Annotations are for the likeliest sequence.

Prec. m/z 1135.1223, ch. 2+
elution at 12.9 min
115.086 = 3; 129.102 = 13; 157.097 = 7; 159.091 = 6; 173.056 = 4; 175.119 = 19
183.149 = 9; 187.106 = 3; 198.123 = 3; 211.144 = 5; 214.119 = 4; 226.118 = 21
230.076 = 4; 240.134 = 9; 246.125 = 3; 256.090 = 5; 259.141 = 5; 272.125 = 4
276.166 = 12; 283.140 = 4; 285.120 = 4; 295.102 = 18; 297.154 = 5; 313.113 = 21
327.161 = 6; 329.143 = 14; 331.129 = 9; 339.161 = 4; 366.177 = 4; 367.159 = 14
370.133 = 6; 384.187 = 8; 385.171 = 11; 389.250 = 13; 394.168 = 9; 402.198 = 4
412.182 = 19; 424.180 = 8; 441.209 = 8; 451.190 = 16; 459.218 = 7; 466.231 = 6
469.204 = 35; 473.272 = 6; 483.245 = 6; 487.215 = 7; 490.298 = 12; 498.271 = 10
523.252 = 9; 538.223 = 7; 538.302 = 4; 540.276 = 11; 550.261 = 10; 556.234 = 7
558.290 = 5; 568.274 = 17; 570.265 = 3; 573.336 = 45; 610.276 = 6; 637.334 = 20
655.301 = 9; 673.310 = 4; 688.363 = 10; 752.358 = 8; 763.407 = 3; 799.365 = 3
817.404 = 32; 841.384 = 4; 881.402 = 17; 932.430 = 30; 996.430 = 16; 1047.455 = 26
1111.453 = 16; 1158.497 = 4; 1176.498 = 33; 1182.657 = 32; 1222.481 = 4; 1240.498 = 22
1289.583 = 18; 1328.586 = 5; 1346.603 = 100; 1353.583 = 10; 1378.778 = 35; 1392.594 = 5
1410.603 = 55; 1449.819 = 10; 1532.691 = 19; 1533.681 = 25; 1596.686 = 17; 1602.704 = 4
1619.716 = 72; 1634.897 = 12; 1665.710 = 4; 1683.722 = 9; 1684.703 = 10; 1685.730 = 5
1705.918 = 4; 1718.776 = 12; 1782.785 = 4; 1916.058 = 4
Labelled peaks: 175.119 (y1); 198.123 (a3); 226.118 (b3); 1182.657 (y13); 1378.778 (y15); 1449.819 (y16); 1634.897 (y19); 1705.918 (y20); 1916.058 (y22)
ID: GAPQPIAGGAAPVPGAGGGANSLLLR (good, 90%)
Error: -1.7 ppm | Share of listed intensity explained: 11% | Observed mass: 2268.230 Da

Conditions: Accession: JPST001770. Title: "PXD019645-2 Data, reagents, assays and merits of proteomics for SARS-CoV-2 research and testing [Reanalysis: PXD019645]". Proteolytic enzyme: trypsin. The measurements were made on Orbitrap Fusion Lumos.